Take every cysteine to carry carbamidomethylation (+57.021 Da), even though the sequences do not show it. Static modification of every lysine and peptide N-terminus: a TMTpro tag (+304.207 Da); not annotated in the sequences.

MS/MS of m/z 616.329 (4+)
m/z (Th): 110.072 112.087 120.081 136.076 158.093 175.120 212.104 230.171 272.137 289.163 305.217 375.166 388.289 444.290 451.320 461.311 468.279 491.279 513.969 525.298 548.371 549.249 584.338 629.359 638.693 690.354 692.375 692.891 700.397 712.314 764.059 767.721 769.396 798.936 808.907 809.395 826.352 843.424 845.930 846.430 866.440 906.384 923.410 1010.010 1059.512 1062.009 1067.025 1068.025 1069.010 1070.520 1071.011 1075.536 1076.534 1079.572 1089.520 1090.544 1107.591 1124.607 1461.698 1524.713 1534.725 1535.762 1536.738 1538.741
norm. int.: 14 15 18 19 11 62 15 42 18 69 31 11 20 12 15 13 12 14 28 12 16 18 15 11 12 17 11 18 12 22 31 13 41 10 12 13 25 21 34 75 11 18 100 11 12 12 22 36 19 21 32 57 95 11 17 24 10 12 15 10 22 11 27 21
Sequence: RQQEGGFKPNYMENR (very strong, 99%)
Formula: C94[13C]14H170N28[15N]4O31S
Theoretical neutral mass: 2461.2782 Da
Matched intensity: 37%
Cleavages seen: 9 of 14
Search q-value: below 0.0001
Species: Mus musculus
Measured neutral mass: 2461.287 Da
Matched peaks:
- Imm-R-NH3, 112.087
- Imm-F, 120.081
- Imm-Y, 136.076
- y1-NH3, 158.093
- y1, 175.120
- y2-NH3, 272.137
- y2, 289.163
- whole tag, 305.217
- int PNY, 375.166
- b1, 461.311
- b8^3+, 513.969
- y4, 549.249
- b10^3+, 584.338
- b11^3+, 638.693
- b3-NH3, 700.397
- y5, 712.314
- y11^2+, 808.907
- y6, 826.352
- y7-NH3, 906.384
- y7, 923.410
- b7-NH3, 1090.544
- b7, 1107.591

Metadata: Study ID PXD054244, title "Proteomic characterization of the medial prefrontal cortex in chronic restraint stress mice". Sample source (organism): Mus musculus. The sample: material: medial prefrontal cortex. Enzymatic digestion was performed using trypsin. Source instrument: Orbitrap Fusion Lumos.